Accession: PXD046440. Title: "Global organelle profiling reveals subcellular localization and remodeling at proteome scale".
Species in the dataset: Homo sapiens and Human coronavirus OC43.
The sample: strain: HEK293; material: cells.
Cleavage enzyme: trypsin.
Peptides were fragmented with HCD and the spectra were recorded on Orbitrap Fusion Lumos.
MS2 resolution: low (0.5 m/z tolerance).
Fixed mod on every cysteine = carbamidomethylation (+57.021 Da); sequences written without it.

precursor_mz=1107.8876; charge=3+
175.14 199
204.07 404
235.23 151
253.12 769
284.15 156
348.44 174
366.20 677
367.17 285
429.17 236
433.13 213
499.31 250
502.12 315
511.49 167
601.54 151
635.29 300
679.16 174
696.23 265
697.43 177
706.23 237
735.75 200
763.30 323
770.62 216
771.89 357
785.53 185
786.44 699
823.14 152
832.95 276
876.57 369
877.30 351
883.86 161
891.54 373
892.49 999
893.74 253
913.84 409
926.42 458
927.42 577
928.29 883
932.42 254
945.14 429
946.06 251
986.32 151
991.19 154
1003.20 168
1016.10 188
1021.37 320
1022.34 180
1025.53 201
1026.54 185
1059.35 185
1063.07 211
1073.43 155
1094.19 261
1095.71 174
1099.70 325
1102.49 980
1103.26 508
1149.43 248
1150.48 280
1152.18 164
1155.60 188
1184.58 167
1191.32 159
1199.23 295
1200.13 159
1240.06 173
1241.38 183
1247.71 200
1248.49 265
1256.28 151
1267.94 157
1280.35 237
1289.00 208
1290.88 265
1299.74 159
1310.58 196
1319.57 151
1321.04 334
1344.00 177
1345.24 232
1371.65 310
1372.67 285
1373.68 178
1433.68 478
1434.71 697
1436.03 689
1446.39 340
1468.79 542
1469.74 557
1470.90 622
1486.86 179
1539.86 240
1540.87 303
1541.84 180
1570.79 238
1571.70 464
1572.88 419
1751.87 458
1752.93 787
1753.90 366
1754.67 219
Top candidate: FERPQYAEILADHPDAPMSQVYGAPHLLR
Confidence in the match: confident, 99%
Not ruled out: none close
PTMs: none
Calculated monoisotopic mass: 3320.6401 Da
Intensity explained: 27%
Protein match: Mortality factor 4-like protein 1 (MORF4L1, Q9UBU8)
Residues: 276-304
Order not shown by the fragments: F1-E2, P4-E8, A11-D12, P14-D15, M18-Q20, G23-A24, P25-L28
Fragment annotation: 175.14 (y1), 635.29 (y5), 763.30 (y7), 926.42 (y8), 1025.53 (y9), 1371.65 (y12), 1468.79 (y13), 1539.86 (y14), 770.62 (y14^2), 1751.87 (y16), 876.57 (y16^2), 945.14 (y17^2), 1016.10 (y27^3), 433.13 (b3), 1021.37 (b8), 511.49 (b8^2), 1247.71 (b10), 1433.68 (b12), 1570.79 (b13), 927.42 (b16^2), 1149.43 (b20^2), 1280.35 (b22^2), 1344.00 (b24^2), 1299.74 (b23-H2O^2), 1022.34 (b8 13C), 1372.67 (y12 13C), 1469.74 (y13 13C)